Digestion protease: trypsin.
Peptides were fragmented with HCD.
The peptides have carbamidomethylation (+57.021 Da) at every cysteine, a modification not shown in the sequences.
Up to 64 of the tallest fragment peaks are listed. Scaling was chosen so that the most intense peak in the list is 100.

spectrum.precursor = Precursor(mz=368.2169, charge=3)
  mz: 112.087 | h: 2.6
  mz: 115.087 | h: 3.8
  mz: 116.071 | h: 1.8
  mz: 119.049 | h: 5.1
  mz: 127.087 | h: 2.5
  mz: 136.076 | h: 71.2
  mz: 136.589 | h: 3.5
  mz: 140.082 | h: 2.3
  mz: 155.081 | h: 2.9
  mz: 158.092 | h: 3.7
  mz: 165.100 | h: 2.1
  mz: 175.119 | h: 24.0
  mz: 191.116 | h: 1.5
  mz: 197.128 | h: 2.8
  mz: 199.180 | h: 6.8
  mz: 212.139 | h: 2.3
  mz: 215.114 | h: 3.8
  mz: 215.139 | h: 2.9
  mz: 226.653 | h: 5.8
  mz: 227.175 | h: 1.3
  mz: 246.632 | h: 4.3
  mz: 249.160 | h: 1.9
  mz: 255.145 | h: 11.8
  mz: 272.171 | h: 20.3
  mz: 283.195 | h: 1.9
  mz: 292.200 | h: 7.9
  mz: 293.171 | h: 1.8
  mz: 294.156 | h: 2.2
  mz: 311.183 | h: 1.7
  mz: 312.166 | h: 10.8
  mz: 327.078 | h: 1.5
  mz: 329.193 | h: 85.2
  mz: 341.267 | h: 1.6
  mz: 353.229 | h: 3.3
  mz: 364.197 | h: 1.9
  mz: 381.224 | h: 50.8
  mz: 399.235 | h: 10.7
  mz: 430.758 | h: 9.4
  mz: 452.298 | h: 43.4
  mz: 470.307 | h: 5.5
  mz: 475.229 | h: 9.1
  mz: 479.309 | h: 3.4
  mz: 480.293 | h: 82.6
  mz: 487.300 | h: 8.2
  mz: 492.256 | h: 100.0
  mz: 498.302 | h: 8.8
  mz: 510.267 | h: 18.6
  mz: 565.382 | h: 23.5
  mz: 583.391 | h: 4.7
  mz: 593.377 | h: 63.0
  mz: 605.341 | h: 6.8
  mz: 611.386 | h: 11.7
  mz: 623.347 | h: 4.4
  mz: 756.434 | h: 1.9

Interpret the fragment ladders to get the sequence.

The precursor sits at m/z 368.2169 with charge 3+, so the neutral mass is 1101.629 Da.

y series, reading in from the C-terminus, initial value water plus a proton (19.018):
y1 175.119: +156.101 = R
y2 272.171: +97.052 = P
y3 329.193: +57.022 = G
y4 492.256: +163.063 = Y
y5 605.341: +113.085 = L/I
MH+ - last y ion: 497.30 = an unassigned stretch

The b ions, taken from the N-terminus, build up from a proton (1.007):
b? 399.235: +398.228 = an unassigned stretch
b? 498.302: +99.067 = V
b? 611.386: +113.084 = L/I

Reading, N- to C-terminus: [398.228 Da]VLYGPR (unresolved stretches are given as masses). Each L may be isoleucine.

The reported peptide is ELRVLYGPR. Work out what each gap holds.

398.228: ELR, 398.228 by calculation
Calculated mass 1101.629 Da; observed 1101.629 Da.

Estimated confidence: 0.99
Peaks accounted for: {"imm R-NH3": 112.087, "int. GP-CO": 127.087, "imm Y": 136.076, "y2²⁺": 136.589, "int. GP": 155.081, "y1-NH3": 158.092, "y3²⁺": 165.100, "y1": 175.119, "b3-H2O²⁺": 191.116, "a2": 215.139, "y4²⁺": 246.632, "y2-NH3": 255.145, "y2": 272.171, "y3-H2O": 311.183, "y3-NH3": 312.166, "y3": 329.193, "b3-H2O": 381.224, "b3": 399.235, "y7²⁺": 430.758, "a4": 470.307, "y4-NH3": 475.229, "b4-H2O": 480.293, "y8²⁺": 487.300, "y4": 492.256, "b4": 498.302, "a5": 583.391, "b5-H2O": 593.377, "y5": 605.341, "b5": 611.386, "b6-H2O": 756.434}